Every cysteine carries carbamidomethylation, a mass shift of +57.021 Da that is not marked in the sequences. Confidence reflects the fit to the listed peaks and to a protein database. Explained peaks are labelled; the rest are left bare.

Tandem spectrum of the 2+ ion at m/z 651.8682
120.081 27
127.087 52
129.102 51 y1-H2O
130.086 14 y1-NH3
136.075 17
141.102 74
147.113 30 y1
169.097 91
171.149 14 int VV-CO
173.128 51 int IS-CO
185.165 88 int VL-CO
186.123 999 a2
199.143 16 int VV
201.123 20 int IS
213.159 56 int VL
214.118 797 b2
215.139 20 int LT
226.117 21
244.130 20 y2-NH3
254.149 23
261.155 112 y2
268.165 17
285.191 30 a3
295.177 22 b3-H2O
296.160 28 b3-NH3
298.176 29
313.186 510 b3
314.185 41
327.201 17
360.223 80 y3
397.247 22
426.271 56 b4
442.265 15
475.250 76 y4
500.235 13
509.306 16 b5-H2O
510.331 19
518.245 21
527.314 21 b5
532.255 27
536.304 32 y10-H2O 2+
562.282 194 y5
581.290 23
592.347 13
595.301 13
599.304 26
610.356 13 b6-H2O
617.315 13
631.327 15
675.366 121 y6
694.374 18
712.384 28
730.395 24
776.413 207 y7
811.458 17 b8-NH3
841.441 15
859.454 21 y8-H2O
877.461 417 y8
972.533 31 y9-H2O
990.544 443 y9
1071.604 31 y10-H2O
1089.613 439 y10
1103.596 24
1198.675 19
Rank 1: NVVLTTISDVNK
Conf.: very strong
Calculated monoisotopic mass: 1301.7191 Da
Precursor error: +2.1 ppm
Share of listed intensity explained: 87%
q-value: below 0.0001
From protein: Uncharacterized protein (NEZAVI_LOCUS7854, A0A9P0MPH9)
Taxon: Nezara viridula
Observed mass: 1301.722 Da

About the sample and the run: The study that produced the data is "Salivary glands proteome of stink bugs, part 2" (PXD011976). Sample source (organism): Nezara viridula. Conditions of this sample: material: salivary glands; sex and stage: mature female; extract: soluble protein extract, trypsin digest. Digestion: trypsin. The instrument was Q Exactive Plus.